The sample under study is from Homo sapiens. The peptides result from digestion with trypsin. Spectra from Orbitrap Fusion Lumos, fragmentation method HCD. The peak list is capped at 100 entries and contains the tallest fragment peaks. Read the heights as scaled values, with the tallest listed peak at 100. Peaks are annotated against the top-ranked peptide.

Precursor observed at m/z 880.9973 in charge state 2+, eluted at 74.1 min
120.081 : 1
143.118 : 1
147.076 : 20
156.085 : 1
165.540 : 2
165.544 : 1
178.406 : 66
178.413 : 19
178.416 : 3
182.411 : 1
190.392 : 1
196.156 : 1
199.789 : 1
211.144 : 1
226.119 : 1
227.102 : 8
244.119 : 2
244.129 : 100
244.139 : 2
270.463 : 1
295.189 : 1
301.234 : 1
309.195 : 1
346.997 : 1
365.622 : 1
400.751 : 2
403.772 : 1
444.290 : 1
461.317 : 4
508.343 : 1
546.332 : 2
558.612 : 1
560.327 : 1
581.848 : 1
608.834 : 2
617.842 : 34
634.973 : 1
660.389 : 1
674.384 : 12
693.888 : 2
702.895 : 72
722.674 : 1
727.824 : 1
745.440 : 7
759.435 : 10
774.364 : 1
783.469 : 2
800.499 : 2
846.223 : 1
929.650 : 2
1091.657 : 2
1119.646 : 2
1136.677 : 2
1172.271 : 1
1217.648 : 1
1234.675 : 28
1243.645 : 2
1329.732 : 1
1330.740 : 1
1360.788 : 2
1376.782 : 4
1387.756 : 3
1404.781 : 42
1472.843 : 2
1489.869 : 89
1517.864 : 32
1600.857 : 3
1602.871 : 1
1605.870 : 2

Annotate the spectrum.
* 147.076 = y_1
* 244.129 = y_2
* 461.317 = b_1
* 800.499 = b_4
* 1119.646 = b_7
* 560.327 = b_7^2
* 1234.675 = b_8
* 617.842 = b_8^2
* 674.384 = b_9^2
* 1404.781 = b_10
* 702.895 = b_10^2
* 1517.864 = b_11
* 759.435 = b_11^2
* 226.119 = y_2-H2O
* 227.102 = y_2-NH3
* 783.469 = b_4-NH3
* 1217.648 = b_8-NH3
* 608.834 = b_8-H2O^2
* 1330.740 = b_9-NH3
* 1387.756 = b_10-NH3
* 693.888 = b_10-H2O^2
* 1091.657 = a_7
* 1376.782 = a_10
* 1489.869 = a_11
* 211.144 = int(PL)
* 120.081 = immonium F

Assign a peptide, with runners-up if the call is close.
1. [TMTpro]-RPLEATFDLGIPQ - near certain